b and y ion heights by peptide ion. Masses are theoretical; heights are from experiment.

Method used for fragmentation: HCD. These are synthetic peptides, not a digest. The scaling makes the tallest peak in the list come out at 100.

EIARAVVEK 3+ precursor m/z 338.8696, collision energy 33
147.113	100	y1
188.116	2	y3^2
276.155	44	y2
351.219	15	y6^2
375.224	40	y3
386.737	48	y7^2
443.279	3	y8^2
474.292	6	y4
545.329	7	y5
739.446	4	b7

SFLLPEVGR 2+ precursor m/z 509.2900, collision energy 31
175.119	2	y1
232.140	1	y2
235.108	43	b2
279.156	13	y5^2
331.209	5	y3
335.698	2	y6^2
348.192	38	b3
392.240	1	y7^2
460.251	2	y4
461.276	2	b4
557.304	100	y5
670.388	27	y6
783.472	30	y7

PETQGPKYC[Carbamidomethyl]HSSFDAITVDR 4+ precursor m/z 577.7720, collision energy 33
175.119	31	y1
195.111	1	y3^2
227.103	15	b2
245.635	2	y4^2
290.146	13	y2
328.150	4	b3
389.214	22	y3
400.182	7	b10^3
429.193	4	b11^3
456.209	5	b4
458.203	5	b12^3
490.262	100	y4
513.230	3	b5
545.568	27	b14^3
569.247	5	b15^3
599.769	3	b10^2
603.346	22	y5
643.285	4	b11^2
674.383	19	y6
686.801	2	b12^2
760.335	2	b13^2
789.410	14	y7
817.849	28	b14^2
853.367	16	b15^2
936.479	8	y8
1023.511	6	y9
1110.543	2	y10

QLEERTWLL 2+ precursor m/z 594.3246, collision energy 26
132.102	41	y1
242.150	18	b2
245.186	43	y2
371.193	4	b3
431.265	4	y3
472.235	19	b7^2
528.777	24	b8^2
688.414	12	y5
757.384	10	b6
817.457	24	y6
943.463	43	b7
946.499	100	y7
1056.547	15	b8
1059.583	16	y8

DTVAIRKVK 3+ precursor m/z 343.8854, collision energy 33
147.113	72	y1
217.082	20	b2
246.181	17	y2
322.234	14	y5^2
357.753	76	y6^2
374.276	4	y3
407.287	44	y7^2
457.811	5	y8^2
530.377	19	y4
643.461	45	y5
714.498	100	y6

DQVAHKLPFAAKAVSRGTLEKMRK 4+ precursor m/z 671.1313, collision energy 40
147.113	47	y1
244.093	100	b2
303.214	6	y2
343.161	17	b3
434.254	12	y3
501.964	12	y13^3
551.257	11	b5
562.349	11	y4
630.696	7	y17^3
652.877	14	y11^2
668.391	7	y18^3
679.352	17	b6
688.396	59	y12^2
689.385	12	b13^2
752.443	18	y13^2
787.962	25	y14^2
792.436	12	b7
823.480	30	y15^2
897.014	15	y16^2
945.541	58	y17^2
962.545	10	y8
1002.083	24	y18^2
1066.130	12	y19^2

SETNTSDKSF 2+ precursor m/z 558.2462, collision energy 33
166.086	37	y1
217.082	100	b2
253.118	23	y2
318.130	14	b3
381.213	24	y3
496.240	16	y4
583.272	39	y5
684.320	39	y6
798.363	28	y7
899.411	58	y8

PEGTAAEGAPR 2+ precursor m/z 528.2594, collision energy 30
175.119	8	y1
227.103	59	b2
284.124	21	b3
385.172	12	b4
400.230	26	y4
456.209	10	b5
529.273	11	y5
600.310	41	y6
656.289	8	b7
671.347	38	y7
772.395	9	y8
829.416	100	y9
958.459	59	y10

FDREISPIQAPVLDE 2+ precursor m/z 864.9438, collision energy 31
148.060	13	y1
263.087	27	y2
376.171	27	y3
419.204	4	b3
423.211	7	b7^2
475.240	2	y4
479.753	3	b8^2
543.783	19	b9^2
548.246	6	b4
572.293	85	y5
579.301	35	b10^2
627.828	19	b11^2
643.330	27	y6
661.330	22	b5
677.362	6	b12^2
733.896	3	y13^2
733.904	3	b13^2
748.362	36	b6
771.388	4	y7
845.415	3	b7
958.499	31	b8
981.525	6	y9
1068.557	4	y10
1086.558	58	b9
1157.595	100	b10
1254.648	1	b11
1353.716	24	b12
1466.800	6	b13

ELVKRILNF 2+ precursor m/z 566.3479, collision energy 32
166.086	22	y1
243.134	58	b2
280.129	30	y2
313.703	2	b5^2
342.202	5	b3
370.245	2	b6^2
393.213	4	y3
395.750	11	y6^2
426.787	4	b7^2
445.285	39	y7^2
483.808	57	b8^2
501.827	33	y8^2
506.297	2	y4
626.398	18	b5
662.398	38	y5
739.482	12	b6
790.493	93	y6
852.567	30	b7
889.562	100	y7
966.609	10	b8
1002.646	3	y8